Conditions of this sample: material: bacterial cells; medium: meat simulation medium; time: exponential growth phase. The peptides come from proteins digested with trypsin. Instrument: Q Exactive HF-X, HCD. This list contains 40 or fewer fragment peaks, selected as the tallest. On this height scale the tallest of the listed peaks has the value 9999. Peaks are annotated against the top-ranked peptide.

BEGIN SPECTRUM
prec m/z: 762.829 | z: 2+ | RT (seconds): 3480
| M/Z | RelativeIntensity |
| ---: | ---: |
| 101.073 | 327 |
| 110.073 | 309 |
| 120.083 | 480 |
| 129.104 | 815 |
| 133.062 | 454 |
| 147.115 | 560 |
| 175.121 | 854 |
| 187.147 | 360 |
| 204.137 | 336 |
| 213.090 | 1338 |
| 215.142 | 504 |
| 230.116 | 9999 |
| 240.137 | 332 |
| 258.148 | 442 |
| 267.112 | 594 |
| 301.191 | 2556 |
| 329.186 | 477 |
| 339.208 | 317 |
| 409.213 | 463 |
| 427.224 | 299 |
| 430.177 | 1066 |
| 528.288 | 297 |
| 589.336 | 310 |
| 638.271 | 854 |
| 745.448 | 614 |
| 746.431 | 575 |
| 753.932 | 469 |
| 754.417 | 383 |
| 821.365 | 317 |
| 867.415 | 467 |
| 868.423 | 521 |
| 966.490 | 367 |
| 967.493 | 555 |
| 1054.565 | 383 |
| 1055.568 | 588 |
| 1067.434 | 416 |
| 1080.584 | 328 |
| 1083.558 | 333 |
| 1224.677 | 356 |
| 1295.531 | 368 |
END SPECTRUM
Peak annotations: y1 133.062; y2 230.116; b2 267.112; b3 430.177; b6 821.365; b8 1067.434; b10 1295.531; y2-17 213.090; int. PFFMD 638.271; imm H 110.073; imm F 120.083
Proposed peptides:
#1 EHYPFFMDPMPN [99%]
Backbone bonds with an ion: 6 of 11
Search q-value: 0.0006
Termini: one end was not made by the enzyme